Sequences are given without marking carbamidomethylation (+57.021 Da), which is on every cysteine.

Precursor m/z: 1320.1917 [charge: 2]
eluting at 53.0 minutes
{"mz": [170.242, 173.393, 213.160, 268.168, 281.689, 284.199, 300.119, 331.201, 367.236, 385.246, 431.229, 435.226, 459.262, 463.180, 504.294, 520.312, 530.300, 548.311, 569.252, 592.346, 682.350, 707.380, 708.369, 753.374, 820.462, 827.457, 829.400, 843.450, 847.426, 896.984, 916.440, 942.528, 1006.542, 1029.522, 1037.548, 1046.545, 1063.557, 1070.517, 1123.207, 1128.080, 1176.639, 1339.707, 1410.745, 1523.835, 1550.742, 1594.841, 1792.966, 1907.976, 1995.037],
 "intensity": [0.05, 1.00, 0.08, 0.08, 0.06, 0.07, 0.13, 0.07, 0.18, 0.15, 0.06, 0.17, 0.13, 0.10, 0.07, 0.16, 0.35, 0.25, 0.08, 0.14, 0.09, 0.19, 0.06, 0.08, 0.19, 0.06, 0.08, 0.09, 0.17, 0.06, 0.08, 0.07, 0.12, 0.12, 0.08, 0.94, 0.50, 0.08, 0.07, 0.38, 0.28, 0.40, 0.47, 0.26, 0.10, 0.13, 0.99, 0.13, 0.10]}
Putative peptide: VLATYPSDPTALAYLGWIDFNLAK
Confidence: very high, 99%
Calculated mass: 2638.3683 Da
Bonds covered: 16 of 23
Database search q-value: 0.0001
Observed mass: 2638.369 Da
Order not shown by the fragments: V1-L2, P9-A11, F20-K24
Labelled peaks:
213.160 → b2
284.199 → b3
300.119 → int. PSD
367.236 → b4-H2O
385.246 → b4
520.312 → a5
530.300 → b5-H2O
548.311 → b5
592.346 → y5
707.380 → y6
820.462 → y7
829.400 → b8-H2O
847.426 → b8
896.984 → y16++
1006.542 → y8
1037.548 → y19-H2O++
1046.545 → y19++
1063.557 → y9
1128.080 → y20++
1176.639 → y10
1339.707 → y11
1410.745 → y12
1523.835 → y13
1792.966 → y16
1907.976 → y17
1995.037 → y18

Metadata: Sample species: Ferrimicrobium acidiphilum DSM 19497. Sample conditions: run type: fraction series; strain: DSM 19497; material: cells; fraction: basic reverse phase fraction 06. Digestion was done with trypsin. The fragmentation method was HCD, and the measurements were made on Orbitrap Fusion.